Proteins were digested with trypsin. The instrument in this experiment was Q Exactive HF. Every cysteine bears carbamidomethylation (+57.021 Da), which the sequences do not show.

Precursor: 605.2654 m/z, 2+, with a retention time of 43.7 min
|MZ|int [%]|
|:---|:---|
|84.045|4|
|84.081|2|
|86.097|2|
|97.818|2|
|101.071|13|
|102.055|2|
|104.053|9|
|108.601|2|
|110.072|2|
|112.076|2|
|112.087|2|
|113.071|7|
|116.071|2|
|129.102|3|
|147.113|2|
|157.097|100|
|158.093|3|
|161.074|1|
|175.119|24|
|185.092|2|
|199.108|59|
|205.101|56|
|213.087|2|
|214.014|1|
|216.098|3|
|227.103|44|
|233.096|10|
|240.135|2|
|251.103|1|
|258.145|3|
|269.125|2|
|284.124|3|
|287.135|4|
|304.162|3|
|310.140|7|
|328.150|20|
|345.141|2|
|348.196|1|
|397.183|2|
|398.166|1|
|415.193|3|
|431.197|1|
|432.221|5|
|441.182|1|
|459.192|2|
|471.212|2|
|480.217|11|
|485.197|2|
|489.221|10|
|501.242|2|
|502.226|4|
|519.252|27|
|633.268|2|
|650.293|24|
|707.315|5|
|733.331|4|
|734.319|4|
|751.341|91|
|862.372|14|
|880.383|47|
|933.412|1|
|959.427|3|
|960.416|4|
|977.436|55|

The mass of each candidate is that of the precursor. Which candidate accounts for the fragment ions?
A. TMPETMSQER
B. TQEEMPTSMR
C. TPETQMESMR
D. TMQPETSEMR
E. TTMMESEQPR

Select A (TMPETMSQER).

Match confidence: 99%
What each peak is: 175.119 y1+ +R, 304.162 y2+ +E, 432.221 y3+ +Q, 519.252 y4+ +S, 650.293 y5+ +M, 751.341 y6+ +T, 880.383 y7+ +E, 977.436 y8+ +P, 489.221 y8++, 233.096 b2+ +TM, 459.192 b4+ +PE, 158.093 y1-NH3+, 287.135 y2-NH3+, 415.193 y3-NH3+, 501.242 y4-H2O+, 502.226 y4-NH3+, 633.268 y5-NH3+, 733.331 y6-H2O+, 734.319 y6-NH3+, 862.372 y7-H2O+, 959.427 y8-H2O+, 960.416 y8-NH3+, 480.217 y8-H2O++, 441.182 b4-H2O+, 205.101 a2+, 431.197 a4+, 199.108 int(PE-CO), 216.098 int(SQ), 227.103 int(PE), 310.140 int(PET-H2O), 328.150 int(PET), 345.141 int(SQE), 84.045 imm(E-H2O), 101.071 imm(Q), 102.055 imm(E), 104.053 imm(M), 112.087 imm(R-NH3)